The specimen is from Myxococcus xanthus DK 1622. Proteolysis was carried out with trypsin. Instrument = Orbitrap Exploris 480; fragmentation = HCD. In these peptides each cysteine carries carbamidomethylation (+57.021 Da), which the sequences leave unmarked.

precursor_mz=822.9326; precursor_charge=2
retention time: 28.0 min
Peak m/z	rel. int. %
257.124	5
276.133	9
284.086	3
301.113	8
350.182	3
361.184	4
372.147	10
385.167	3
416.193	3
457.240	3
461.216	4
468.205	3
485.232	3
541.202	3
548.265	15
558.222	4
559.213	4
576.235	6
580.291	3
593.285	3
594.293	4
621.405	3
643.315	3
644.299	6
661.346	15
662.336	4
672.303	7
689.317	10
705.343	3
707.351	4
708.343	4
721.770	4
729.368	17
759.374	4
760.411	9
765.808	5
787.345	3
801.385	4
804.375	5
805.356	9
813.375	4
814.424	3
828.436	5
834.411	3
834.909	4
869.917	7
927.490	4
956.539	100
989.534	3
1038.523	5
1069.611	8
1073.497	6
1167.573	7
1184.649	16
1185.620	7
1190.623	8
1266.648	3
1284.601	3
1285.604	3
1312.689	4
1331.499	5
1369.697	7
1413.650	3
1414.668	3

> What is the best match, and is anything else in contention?
1. GFAGQDIPVVLSQEGK - 99%

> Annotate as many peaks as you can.
internal-AGQ (257.124), b3 (276.133), internal-GQD (301.113), internal-AGQD (372.147), b5 (461.216), y5 (548.265), b6-H2O (558.222), b6-NH3 (559.213), b6 (576.235), y6 (661.346), b7-NH3 (672.303), b7 (689.317), y7 (760.411), parent-NH3(2+) (814.424), y9 (956.539), y10 (1069.611), b12 (1184.649), b13 (1312.689), y13 (1369.697)

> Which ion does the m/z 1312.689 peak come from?
That's b13 at m/z 1312.689, in other words the first 13 residues (GFAGQDIPVVLSQ), charge 1+.

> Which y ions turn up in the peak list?
y5, y6, y7, y9, y10 and y13.

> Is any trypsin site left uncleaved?
None present.

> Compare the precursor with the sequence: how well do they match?
Computed m/z 822.9332, giving -0.8 ppm error.